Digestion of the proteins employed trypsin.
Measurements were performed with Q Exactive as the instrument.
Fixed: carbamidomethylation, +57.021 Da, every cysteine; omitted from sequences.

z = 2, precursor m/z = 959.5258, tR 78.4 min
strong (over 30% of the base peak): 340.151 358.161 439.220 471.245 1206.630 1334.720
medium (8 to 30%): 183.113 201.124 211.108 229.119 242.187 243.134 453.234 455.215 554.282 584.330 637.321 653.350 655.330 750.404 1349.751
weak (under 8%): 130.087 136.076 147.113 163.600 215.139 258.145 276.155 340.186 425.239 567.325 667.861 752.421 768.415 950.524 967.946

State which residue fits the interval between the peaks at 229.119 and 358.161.
Observed difference: 129.042. Matching residue: glutamate (E). Residue mass: 129.043.

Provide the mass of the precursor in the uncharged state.
It comes to 1917.037 Da, via (m/z − 1.00728) × 2.

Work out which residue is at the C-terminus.
K, lysine.

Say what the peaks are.
147.113 = y1 +K, 276.155 = y2 +E, 439.220 = y3 +Y, 653.350 = y5 +TI, 752.421 = y6 +V, 1206.630 = y10, 1334.720 = y11 +K, 667.861 = y11 2+, 229.119 = b2 +EV, 358.161 = b3 +E, 471.245 = b4 +L, 584.330 = b5 +L, 130.087 = y1-NH3, 258.145 = y2-H2O, 211.108 = b2-H2O, 340.151 = b3-H2O, 453.234 = b4-H2O, 201.124 = a2, 950.524 = prec-H2O 2+, 215.139 = int TI, 242.187 = int LK, 243.134 = int EL, 340.186 = int PIE, 455.215 = int PIED, 554.282 = int PIEDV, 655.330 = int PIEDVT, 136.076 = imm Y

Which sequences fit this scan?
EVELLKPIEDVTIYEK
Confidence: confident

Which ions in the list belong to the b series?
b2, b3, b4 and b5.

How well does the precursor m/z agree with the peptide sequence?
Taking 959.5246 as the calculated m/z, the error equals +1.2 ppm.